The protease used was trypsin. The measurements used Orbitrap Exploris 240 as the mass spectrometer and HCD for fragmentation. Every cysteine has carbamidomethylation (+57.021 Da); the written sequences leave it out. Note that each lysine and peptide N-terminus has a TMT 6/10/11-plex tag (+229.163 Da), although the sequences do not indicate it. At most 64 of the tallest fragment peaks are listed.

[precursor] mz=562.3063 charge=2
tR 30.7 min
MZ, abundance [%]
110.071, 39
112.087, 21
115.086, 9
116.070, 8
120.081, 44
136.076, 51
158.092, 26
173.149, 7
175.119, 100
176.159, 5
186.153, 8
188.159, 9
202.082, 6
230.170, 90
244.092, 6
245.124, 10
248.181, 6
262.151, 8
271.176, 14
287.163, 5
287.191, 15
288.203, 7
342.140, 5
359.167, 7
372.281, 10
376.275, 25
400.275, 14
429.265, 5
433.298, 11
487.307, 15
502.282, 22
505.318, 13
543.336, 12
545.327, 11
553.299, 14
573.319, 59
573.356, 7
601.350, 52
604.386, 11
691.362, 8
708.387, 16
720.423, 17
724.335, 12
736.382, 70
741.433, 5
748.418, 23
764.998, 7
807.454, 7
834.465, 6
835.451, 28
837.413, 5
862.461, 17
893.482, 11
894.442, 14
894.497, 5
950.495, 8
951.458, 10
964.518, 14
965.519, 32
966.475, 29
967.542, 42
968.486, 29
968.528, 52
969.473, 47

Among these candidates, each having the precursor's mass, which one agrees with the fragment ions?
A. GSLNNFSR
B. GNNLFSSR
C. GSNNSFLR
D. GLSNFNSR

Candidate D.

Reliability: confident
Annotation: 112.087 = immonium R-NH3 | 120.081 = immonium F | 158.092 = y1-NH3+ | 175.119 = y1+ | 230.170 = whole tag | 245.124 = y2-NH3+ | 262.151 = y2+ | 287.191 = b1+ | 359.167 = y3-NH3+ | 372.281 = a2+ | 400.275 = b2+ | 487.307 = b3+ | 553.299 = precursor-H2O++ | 573.356 = a4+ | 601.350 = b4+ | 720.423 = a5+ | 724.335 = y6+ | 748.418 = b5+ | 834.465 = a6+ | 837.413 = y7+ | 862.461 = b6+